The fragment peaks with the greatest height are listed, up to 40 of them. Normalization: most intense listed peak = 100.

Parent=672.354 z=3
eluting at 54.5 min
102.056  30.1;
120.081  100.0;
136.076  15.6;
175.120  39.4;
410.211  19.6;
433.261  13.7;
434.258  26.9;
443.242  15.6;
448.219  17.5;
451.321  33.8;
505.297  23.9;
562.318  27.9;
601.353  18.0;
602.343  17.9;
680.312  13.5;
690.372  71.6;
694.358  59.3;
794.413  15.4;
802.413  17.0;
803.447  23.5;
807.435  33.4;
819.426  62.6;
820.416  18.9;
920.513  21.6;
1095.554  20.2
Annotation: 120.081 [immonium F], 690.372 [b4], 819.426 [b5], 694.358 [y6], 175.120 [y1], 807.435 [y7], 102.056 [immonium E], 562.318 [b3], 434.258 [b1], 505.297 [b2], 920.513 [y8], 448.219 [y4]
Sequence: (tmtpro)-EAGQEFEIIFVSADR
P(correct): 0.99
Theoretical neutral mass: 2014.0332 Da | Cleavages seen: 10 of 14 | Species: Mus musculus | Neutral mass: 2014.040 Da | Stretches of unproven order: F6-E7, F10-V11, S12-D14

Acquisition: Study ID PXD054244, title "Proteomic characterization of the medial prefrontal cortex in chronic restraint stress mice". Species: Mus musculus. The proteins had been digested by trypsin. Acquisition instrument: Orbitrap Fusion Lumos.